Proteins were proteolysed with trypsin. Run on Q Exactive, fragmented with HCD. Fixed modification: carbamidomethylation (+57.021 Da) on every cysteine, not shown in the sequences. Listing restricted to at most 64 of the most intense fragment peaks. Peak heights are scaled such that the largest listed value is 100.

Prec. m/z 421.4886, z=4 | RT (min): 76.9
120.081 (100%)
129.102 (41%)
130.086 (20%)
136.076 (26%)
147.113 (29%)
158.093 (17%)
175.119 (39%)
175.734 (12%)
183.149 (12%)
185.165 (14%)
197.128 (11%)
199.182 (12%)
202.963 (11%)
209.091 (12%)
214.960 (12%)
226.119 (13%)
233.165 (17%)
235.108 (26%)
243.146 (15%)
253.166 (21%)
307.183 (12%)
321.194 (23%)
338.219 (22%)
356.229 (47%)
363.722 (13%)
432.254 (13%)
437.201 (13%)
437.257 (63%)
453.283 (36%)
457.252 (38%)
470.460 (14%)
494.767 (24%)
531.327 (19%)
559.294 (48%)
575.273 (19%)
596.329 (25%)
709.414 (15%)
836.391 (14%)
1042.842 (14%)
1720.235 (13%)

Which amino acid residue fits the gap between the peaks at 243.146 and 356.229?
That is a gap of 113.083, so it matches leucine or isoleucine (L/I) (residue mass 113.084).

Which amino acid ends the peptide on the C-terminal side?
Arginine, written R.

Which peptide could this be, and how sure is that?
NKLPIEDFLRPQGR, 99%

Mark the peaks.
{"Imm-F": 120.081, "y1-NH3+": 158.093, "y1+": 175.119, "b2-NH3+": 226.119, "b2+": 243.146, "y5++": 307.183, "b3-H2O+": 338.219, "b3+": 356.229, "y6++": 363.722, "y7++": 437.257, "b4+": 453.283, "y4+": 457.252, "y8++": 494.767, "y9++": 559.294, "y5-NH3+": 596.329, "y6-NH3+": 709.414}

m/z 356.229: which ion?
Ion: b3+. m/z: 356.229. Corresponds to the first 3 residues (NKL), charge 1+.

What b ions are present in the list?
b2, b3 and b4.

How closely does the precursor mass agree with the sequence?
Calculation gives m/z 421.4889, hence an error of -0.6 ppm.